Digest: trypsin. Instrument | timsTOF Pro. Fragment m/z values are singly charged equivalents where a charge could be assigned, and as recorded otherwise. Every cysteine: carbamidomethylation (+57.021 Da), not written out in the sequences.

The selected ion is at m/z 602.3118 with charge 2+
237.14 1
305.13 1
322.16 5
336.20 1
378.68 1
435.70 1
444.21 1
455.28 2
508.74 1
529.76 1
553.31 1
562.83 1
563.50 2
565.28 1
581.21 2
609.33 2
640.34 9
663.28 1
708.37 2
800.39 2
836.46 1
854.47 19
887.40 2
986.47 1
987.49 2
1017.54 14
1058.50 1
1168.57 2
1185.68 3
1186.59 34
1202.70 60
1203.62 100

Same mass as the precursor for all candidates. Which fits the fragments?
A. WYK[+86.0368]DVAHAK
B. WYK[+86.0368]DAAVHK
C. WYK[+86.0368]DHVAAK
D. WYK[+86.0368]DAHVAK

WYK[+86.0368]DAHVAK, candidate D.

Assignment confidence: strong, 85%
Annotated peaks: a2 at 322.16, b6-17^2 at 435.70, b6^2 at 444.21, y6 at 640.34, y7-18 at 836.46, y7 at 854.47, b6 at 887.40, b7 at 986.47, y8 at 1017.54, parent at 1203.62